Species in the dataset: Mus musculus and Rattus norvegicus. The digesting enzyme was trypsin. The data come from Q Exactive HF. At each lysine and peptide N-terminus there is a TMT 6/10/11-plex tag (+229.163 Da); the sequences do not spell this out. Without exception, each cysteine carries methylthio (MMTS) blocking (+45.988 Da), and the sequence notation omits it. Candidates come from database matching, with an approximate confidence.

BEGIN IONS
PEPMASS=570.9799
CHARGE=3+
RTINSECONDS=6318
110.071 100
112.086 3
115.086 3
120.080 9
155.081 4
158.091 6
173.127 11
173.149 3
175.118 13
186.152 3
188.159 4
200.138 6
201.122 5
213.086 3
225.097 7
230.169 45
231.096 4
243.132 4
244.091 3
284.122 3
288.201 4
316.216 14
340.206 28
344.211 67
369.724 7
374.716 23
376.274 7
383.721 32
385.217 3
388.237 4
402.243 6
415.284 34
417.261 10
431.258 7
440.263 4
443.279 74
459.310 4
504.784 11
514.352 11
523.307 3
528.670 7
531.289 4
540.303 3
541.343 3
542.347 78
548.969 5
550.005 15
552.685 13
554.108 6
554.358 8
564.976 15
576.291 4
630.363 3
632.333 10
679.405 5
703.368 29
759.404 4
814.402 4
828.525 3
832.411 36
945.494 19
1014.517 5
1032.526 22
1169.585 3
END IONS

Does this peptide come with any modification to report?
The answer is no.

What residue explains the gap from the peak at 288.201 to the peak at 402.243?
The gap equals 114.042 and corresponds to asparagine (N), which has a residue mass of 114.043.

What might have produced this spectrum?
  NVVHSLEATENIR (confident, 99%)

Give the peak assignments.
imm H = 110.071; imm R-NH3 = 112.086; y(1)-NH3 = 158.091; int. SL-CO = 173.127; y(1) = 175.118; int. SL = 201.122; int. TE-H2O = 213.086; int. HS = 225.097; intact tag = 230.169; int. TE = 231.096; int. LE = 243.132; int. EN = 244.091; y(2) = 288.201; a(1) = 316.216; b(4)++ = 340.206; b(1) = 344.211; b(5)-H2O++ = 374.716; b(5)++ = 383.721; y(3)-NH3 = 385.217; y(3) = 402.243; a(2) = 415.284; b(6)-H2O++ = 431.258; b(6)++ = 440.263; b(2) = 443.279; b(7)++ = 504.784; a(3) = 514.352; y(4) = 531.289; b(8)++ = 540.303; b(3) = 542.347; prec-H2O+++ = 564.976; y(10)-H2O++ = 576.291; y(5) = 632.333; b(4) = 679.405; y(6) = 703.368; y(7)-H2O = 814.402; y(7) = 832.411; y(8) = 945.494; y(9)-H2O = 1014.517; y(9) = 1032.526; y(10) = 1169.585